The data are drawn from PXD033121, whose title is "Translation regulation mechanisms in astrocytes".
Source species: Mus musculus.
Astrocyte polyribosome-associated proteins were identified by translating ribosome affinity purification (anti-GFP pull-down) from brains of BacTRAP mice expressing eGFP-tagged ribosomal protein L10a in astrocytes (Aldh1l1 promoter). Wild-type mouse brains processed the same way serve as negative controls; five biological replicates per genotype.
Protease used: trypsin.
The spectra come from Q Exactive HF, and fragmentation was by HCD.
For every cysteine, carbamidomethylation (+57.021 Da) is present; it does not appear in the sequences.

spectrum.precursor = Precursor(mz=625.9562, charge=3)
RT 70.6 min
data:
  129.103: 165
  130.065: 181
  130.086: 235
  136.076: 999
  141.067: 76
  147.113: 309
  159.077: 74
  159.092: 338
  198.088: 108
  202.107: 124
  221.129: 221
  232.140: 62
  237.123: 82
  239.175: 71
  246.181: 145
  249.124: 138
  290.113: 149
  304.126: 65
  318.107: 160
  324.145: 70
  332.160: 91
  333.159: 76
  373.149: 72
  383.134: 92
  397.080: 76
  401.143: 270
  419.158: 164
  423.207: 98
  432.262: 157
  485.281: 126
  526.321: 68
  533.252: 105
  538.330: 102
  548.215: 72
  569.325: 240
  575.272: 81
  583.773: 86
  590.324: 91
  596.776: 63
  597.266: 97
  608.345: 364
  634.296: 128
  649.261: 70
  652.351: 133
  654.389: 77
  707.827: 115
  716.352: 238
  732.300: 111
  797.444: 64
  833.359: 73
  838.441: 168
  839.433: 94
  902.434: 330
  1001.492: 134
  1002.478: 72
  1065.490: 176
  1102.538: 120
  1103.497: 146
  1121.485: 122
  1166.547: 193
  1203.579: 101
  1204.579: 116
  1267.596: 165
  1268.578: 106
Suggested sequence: ASGYTFPSYWM[Oxidation]HWVK
How sure: firm
Alternatives: n/a
Modifications: oxidation on M11; Formula: C91H118N20O22S; Calculated monoisotopic mass: 1874.8450 Da; Error: +0.9 ppm; Intensity explained: 42%; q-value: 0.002; Measured neutral mass: 1874.847 Da
Peak annotations: {"129.103": "y1-H2O+", "130.086": "y1-NH3+", "136.076": "Imm-Y", "141.067": "b2-H2O+", "147.113": "y1+", "159.077": "b2+", "159.092": "Imm-W", "198.088": "b3-H2O+", "246.181": "y2+", "332.160": "int(FPS)", "432.262": "y3+", "533.252": "y7++", "569.325": "y4+", "716.352": "y5+", "838.441": "y6-CH4SO+", "902.434": "y6+", "1065.490": "y7+"}